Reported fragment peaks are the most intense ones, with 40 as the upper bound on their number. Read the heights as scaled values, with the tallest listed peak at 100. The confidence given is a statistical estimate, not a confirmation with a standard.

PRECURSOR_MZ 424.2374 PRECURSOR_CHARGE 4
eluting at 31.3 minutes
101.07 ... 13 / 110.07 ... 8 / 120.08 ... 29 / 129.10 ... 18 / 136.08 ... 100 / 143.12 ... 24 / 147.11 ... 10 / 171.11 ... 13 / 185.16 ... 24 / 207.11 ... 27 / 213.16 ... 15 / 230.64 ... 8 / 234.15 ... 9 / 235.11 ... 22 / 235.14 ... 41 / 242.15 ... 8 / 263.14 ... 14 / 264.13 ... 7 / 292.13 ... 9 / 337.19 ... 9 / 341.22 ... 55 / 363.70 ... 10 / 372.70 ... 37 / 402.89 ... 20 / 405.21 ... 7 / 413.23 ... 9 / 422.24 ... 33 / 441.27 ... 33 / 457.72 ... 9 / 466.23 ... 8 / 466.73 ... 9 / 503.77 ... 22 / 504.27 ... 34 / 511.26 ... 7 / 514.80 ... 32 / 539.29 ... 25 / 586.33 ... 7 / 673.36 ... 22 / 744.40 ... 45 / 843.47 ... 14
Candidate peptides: {"VIQYLAYVASSHKSK": 0.99}
Modifications: none
Chemical formula: C78H124N20O22
Monoisotopic mass: 1692.9199 Da
Precursor mass error: +0.3 ppm
Explained intensity: 78%
From protein: Myosin-9 (MYH9, P35579)
Protein positions: 187-201
Protein's organism: Homo sapiens
Measured neutral mass: 1692.920 Da
Residues the ladder does not order: V1-I2, Y4-L5, S11-K13
What each peak is:
  101.07 Q immonium
  110.07 H immonium
  129.10 y1-H2O
  136.08 Y immonium
  143.12 int. VA-CO
  147.11 y1
  171.11 int. VA
  185.16 a2
  207.11 int. AY-CO
  213.16 b2
  234.15 y2
  235.11 int. AY
  235.14 int. YV-CO
  242.15 int. IQ
  263.14 int. YV
  264.13 int. QY-CO
  292.13 int. QY
  337.19 y6²⁺
  341.22 b3
  363.70 y7-H2O²⁺
  372.70 y7²⁺
  405.21 int. IQY
  413.23 y8-H2O²⁺
  422.24 y8²⁺
  503.77 y9²⁺
  539.29 y10²⁺
  586.33 y5
  673.36 y6
  744.40 y7
  843.47 y8

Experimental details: Sample species: Homo sapiens. The sample: strain: HUVEC; material: endothelial cell lysate immunoprecipitate; genotype: p130Cas 15F mutant overexpression; treatment: VEGF; time: 30 min; extract: p130Cas IP; method: nanoLC-MS/MS Q Exactive, label-free DDA. The proteins underwent trypsin digestion. Fragmented by HCD.